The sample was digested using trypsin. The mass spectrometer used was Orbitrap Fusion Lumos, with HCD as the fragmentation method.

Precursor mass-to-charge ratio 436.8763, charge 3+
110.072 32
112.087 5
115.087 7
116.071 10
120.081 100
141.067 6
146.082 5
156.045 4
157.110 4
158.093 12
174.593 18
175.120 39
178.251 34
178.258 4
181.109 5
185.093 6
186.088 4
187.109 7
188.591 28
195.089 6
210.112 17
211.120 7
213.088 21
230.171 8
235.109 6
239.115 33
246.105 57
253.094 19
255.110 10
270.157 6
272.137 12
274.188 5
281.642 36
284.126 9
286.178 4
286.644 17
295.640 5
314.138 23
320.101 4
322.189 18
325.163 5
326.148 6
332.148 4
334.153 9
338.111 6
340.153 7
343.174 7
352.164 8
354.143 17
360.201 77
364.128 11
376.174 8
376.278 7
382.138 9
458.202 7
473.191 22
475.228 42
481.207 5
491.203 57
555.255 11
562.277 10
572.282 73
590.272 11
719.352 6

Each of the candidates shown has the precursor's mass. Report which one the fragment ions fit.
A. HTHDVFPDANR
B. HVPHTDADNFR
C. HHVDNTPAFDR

A
Series b and y, matched ions: 13 for A, 2 for B and 1 for C.

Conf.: 99%
Annotation: 175.120 is y1; 360.201 is y3; 475.228 is y4; 572.282 is y5; 286.644 is y5(2+); 719.352 is y6; 239.115 is b2; 376.174 is b3; 188.591 is b3(2+); 491.203 is b4; 246.105 is b4(2+); 590.272 is b5; 295.640 is b5(2+); 157.110 is y1-H2O; 158.093 is y1-NH3; 272.137 is y2-NH3; 343.174 is y3-NH3; 458.202 is y4-NH3; 555.255 is y5-NH3; 473.191 is b4-H2O; 211.120 is a2; 562.277 is a5; 185.093 is int PD-CO; 186.088 is int AN; 213.088 is int PD; 253.094 is int HD; 284.126 is int PDA; 352.164 is int HDV; 354.143 is int THD; 110.072 is immonium H; 112.087 is immonium R-NH3; 120.081 is immonium F